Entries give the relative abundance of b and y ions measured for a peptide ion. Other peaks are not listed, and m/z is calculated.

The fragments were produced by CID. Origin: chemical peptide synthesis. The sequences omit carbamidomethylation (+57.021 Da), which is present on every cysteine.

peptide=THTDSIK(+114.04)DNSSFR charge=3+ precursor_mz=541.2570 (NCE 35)
• '1012.4694','10' [b8]
• '967.4592','80' [y7]
• '897.4424','20' [b7]
• '760.8580','30' [y12^2]
• '725.3213','1000' [y6]
• '724.3260','30' [b12^2]
• '692.3286','610' [y11^2]
• '655.3046','490' [b6]
• '650.7918','70' [b11^2]
• '641.8047','160' [y10^2]
• '610.2944','560' [y5]
• '607.2758','310' [b10^2]
• '584.2913','190' [y9^2]
• '563.7598','80' [b9^2]
• '506.7383','450' [b8^2]
• '496.2514','600' [y4]
• '484.2332','870' [y7^2]
• '455.1885','230' [b4]
• '449.2249','450' [b7^2]
• '409.2194','410' [y3]
• '363.1643','30' [y6^2]
• '340.1616','90' [b3]
• '328.1559','10' [b6^2]
• '322.1874','100' [y2]
• '305.6508','50' [y5^2]
• '271.6139','30' [b5^2]
• '248.6293','10' [y4^2]
• '239.1139','340' [b2]
• '205.1133','10' [y3^2]
• '175.1190','60' [y1]

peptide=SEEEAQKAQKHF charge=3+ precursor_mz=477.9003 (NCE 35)
• '672.8307','40' [y11^2]
• '633.8073','50' [b11^2]
• '630.3358','20' [y5]
• '608.3094','1000' [y10^2]
• '543.7881','250' [y9^2]
• '443.7483','20' [y7^2]
• '437.2010','10' [b8^2]
• '379.7190','20' [y6^2]
• '346.1245','20' [b3]
• '303.1452','60' [y2]
• '217.0819','170' [b2]
• '166.0863','20' [y1]

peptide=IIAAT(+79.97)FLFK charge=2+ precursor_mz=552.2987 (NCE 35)
• '990.5060','20' [y8]
• '957.4846','10' [b8]
• '877.4219','1000' [y7]
• '810.4161','20' [b7]
• '806.3848','80' [y6]
• '735.3477','40' [y5]
• '495.7566','50' [y8^2]
• '439.2146','30' [y7^2]
• '407.2653','10' [y3]
• '369.2496','10' [b4]
• '298.2125','50' [b3]
• '294.1812','60' [y2]
• '227.1754','260' [b2]

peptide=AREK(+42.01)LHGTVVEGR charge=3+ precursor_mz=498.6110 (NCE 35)
• '854.4479','30' [y8]
• '834.4581','20' [b7]
• '777.4366','120' [b6]
• '717.3890','840' [y7]
• '660.3675','260' [y6]
• '640.3777','480' [b5]
• '633.8437','60' [y11^2]
• '631.8462','1000' [b11^2]
• '569.3224','60' [y10^2]
• '567.3250','160' [b10^2]
• '559.3198','300' [y5]
• '527.2936','80' [b4]
• '517.7907','220' [b9^2]
• '484.2696','80' [y9^2]
• '468.2565','370' [b8^2]
• '460.2514','360' [y4]
• '427.7276','230' [y8^2]
• '417.7327','340' [b7^2]
• '389.2219','700' [b6^2]
• '361.1830','90' [y3]
• '357.1881','40' [b3]
• '232.1404','550' [y2]
• '228.1455','20' [b2]
• '175.1190','10' [y1]

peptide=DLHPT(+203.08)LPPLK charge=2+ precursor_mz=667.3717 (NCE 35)
• '1187.6306','80' [b9]
• '1105.6252','10' [y8]
• '968.5663','1000' [y7]
• '880.4411','70' [b6]
• '871.5135','20' [y6]
• '767.3570','20' [b5]
• '609.8583','360' [y9^2]
• '553.3162','750' [y8^2]
• '484.7868','30' [y7^2]
• '454.3024','230' [y4]
• '436.2604','30' [y6^2]
• '366.1772','630' [b3]
• '357.2496','20' [y3]

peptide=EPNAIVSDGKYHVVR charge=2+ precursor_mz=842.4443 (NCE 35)
• '1509.7697','83' [b14]
• '1343.7430','42' [y12]
• '1272.7059','167' [y11]
• '1159.6218','1000' [y10]
• '1060.5535','1000' [y9]
• '973.5214','250' [y8]
• '858.4944','833' [y7]
• '826.3941','125' [b8]
• '801.4730','83' [y6]
• '777.9230','750' [y14^2]
• '729.3966','292' [y13^2]
• '673.3780','333' [y5]
• '672.3751','125' [y12^2]
• '636.8566','83' [y11^2]
• '624.3351','83' [b6]
• '580.3146','83' [y10^2]
• '525.2667','83' [b5]
• '510.3147','208' [y4]
• '373.2558','83' [y3]

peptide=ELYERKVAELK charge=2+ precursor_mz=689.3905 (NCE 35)
• '1248.7311','40' [y10]
• '1231.6681','230' [b10]
• '1135.6470','150' [y9]
• '1118.5841','690' [b9]
• '989.5414','300' [b8]
• '972.5837','70' [y8]
• '918.5043','200' [b7]
• '843.5411','160' [y7]
• '819.4359','110' [b6]
• '624.8691','1000' [y10^2]
• '616.3377','320' [b10^2]
• '568.3271','190' [y9^2]
• '559.3450','140' [y5]
• '535.2399','40' [b4]
• '495.2744','90' [b8^2]
• '486.7955','110' [y8^2]
• '460.2766','210' [y4]
• '459.7558','50' [b7^2]
• '422.2742','30' [y7^2]
• '410.2216','20' [b6^2]
• '406.1973','20' [b3]
• '389.2395','50' [y3]
• '344.2236','20' [y6^2]
• '260.1969','270' [y2]
• '243.1339','70' [b2]

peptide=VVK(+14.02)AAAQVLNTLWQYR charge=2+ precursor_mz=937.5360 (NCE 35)
• '1699.9530','100' [b15]
• '1675.9279','80' [y14]
• '1536.8896','160' [b14]
• '1533.8173','480' [y13]
• '1462.7802','850' [y12]
• '1408.8311','210' [b13]
• '1391.7430','560' [y11]
• '1320.7059','620' [y10]
• '1222.7518','280' [b12]
• '1192.6473','740' [y9]
• '1109.6677','160' [b11]
• '1093.5789','910' [y8]
• '1008.6201','100' [b10]
• '980.4948','400' [y7]
• '894.5771','440' [b9]
• '888.0018','240' [y15^2]
• '866.4519','370' [y6]
• '850.4802','30' [b15^2]
• '838.4676','1000' [y14^2]
• '781.4930','340' [b8]
• '768.9485','260' [b14^2]
• '767.4122','90' [y13^2]
• '765.4042','540' [y5]
• '731.8937','170' [y12^2]
• '696.3751','170' [y11^2]
• '682.4246','390' [b7]
• '660.8566','120' [y10^2]
• '652.3202','310' [y4]
• '611.8795','70' [b12^2]
• '596.8273','100' [y9^2]
• '555.3375','140' [b11^2]
• '554.3661','240' [b6]
• '547.2931','130' [y8^2]
• '504.8137','20' [b10^2]
• '483.3289','370' [b5]
• '466.2408','260' [y3]
• '412.2918','380' [b4]
• '391.2502','70' [b8^2]
• '341.2547','170' [b3]
• '338.1823','30' [y2]

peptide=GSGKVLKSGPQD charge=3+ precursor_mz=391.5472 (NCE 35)
• '631.3046','10' [y6]
• '542.3297','140' [b6]
• '520.2984','1000' [b11^2]
• '514.7904','240' [y10^2]
• '503.2096','40' [y5]
• '486.2797','20' [y9^2]
• '456.2691','30' [b10^2]
• '429.2456','20' [b5]
• '407.7427','20' [b9^2]
• '379.2320','10' [b8^2]
• '372.6980','90' [y7^2]
• '359.1561','20' [y3]
• '335.7159','70' [b7^2]
• '271.6685','30' [b6^2]
• '145.0608','40' [b2]
• '134.0448','170' [y1]